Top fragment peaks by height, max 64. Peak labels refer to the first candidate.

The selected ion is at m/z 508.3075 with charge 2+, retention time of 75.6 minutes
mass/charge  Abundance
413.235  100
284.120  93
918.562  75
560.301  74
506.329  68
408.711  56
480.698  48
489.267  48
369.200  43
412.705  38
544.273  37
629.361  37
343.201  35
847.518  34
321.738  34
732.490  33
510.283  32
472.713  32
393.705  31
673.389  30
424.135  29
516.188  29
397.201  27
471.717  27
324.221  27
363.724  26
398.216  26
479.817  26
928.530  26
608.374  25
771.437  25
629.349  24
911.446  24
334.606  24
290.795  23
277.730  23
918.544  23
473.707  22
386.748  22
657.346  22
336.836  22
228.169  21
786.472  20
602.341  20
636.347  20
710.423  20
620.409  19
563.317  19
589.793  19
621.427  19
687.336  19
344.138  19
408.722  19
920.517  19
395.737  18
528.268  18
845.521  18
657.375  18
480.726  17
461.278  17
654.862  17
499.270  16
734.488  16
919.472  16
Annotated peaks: 506.329: y4 | 732.490: y6 +II | 847.518: y7 +D | 918.562: y8 +A | 284.120: b3 +PAD | 397.201: b4 +I | 510.283: b5 +I | 657.346: b6 +F | 228.169: y2-18 | 629.361: a6
Proposed peptide: PADIIFIVK
Assignment confidence: 0.98
Could also be: none
Modifications: none | Monoisotopic mass: 1014.6114 Da | Intensity explained: 23% | Cleavages seen: 6 of 8 | Observed mass: 1014.600 Da | Specificity: one end was not made by the enzyme | Residues the ladder does not order: I7-K9

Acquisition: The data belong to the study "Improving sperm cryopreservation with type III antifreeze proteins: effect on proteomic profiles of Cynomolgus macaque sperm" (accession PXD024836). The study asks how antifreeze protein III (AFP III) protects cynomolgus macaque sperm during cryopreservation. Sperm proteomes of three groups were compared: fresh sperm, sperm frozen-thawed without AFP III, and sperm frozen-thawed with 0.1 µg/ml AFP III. enzyme=trypsin. The spectra were recorded on timsTOF Pro.